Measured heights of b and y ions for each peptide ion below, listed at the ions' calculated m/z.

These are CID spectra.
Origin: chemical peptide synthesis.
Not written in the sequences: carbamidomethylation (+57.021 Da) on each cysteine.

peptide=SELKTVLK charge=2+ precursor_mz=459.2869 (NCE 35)
147.113=0.170 [y1],
217.082=0.490 [b2],
229.634=0.010 [b4++],
260.197=0.150 [y2],
330.166=0.070 [b3],
351.250=0.880 [y6++],
359.265=0.060 [y3],
386.234=0.080 [b7++],
415.771=0.100 [y7++],
559.309=0.040 [b5],
588.408=0.420 [y5],
658.377=0.140 [b6],
701.492=1.000 [y6],
771.461=0.350 [b7]

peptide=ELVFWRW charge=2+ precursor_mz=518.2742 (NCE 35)
205.097=0.380 [y1],
243.134=0.190 [b2],
342.202=0.160 [b3],
347.677=0.140 [y4++],
361.198=1.000 [y2],
397.211=0.260 [y5++],
416.229=0.210 [b6++],
453.753=0.150 [y6++],
489.271=0.350 [b4],
547.278=0.780 [y3],
675.350=0.100 [b5],
694.346=0.810 [y4],
793.414=0.230 [y5],
831.451=0.330 [b6]

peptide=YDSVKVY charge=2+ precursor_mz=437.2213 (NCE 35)
182.081=0.220 [y1],
279.098=0.680 [b2],
281.150=0.060 [y2],
346.684=0.010 [b6++],
355.690=0.040 [y6++],
366.130=0.080 [b3],
409.245=0.140 [y3],
465.198=0.020 [b4],
508.313=0.070 [y4],
593.293=0.040 [b5],
595.345=1.000 [y5],
692.361=0.220 [b6],
710.372=0.120 [y6]

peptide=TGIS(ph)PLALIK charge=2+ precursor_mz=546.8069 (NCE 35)
159.076=0.020 [b2],
260.197=0.160 [y2],
272.160=0.100 [b3],
373.281=0.320 [y3],
411.230=0.010 [y7++],
439.159=0.150 [b4],
444.318=0.200 [y4],
467.772=0.560 [y8++],
496.283=0.190 [y9++],
557.402=0.050 [y5],
649.296=0.010 [b6],
654.455=1.000 [y6],
720.333=0.030 [b7],
821.453=0.720 [y7],
833.417=0.050 [b8],
934.537=0.050 [y8],
946.501=0.110 [b9],
991.559=0.030 [y9]

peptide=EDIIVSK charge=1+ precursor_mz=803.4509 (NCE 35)
234.145=0.060 [y2],
245.077=0.070 [b2],
333.213=0.400 [y3],
358.161=0.450 [b3],
446.297=0.170 [y4],
471.245=0.450 [b4],
559.381=1.000 [y5],
570.313=0.310 [b5],
657.345=0.130 [b6],
674.408=0.080 [y6]

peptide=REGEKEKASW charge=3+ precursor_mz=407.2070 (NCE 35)
205.097=0.237 [y1],
286.151=0.136 [b2],
292.129=0.136 [y2],
310.656=0.017 [y5++],
343.172=0.085 [b3],
365.180=0.102 [b6++],
374.703=0.169 [y6++],
429.227=0.153 [b7++],
464.746=0.169 [b8++],
467.735=0.203 [y8++],
472.215=0.424 [b4],
491.261=0.153 [y4],
508.262=1.000 [b9++],
600.310=0.085 [b5],
620.304=0.220 [y5],
748.399=0.017 [y6]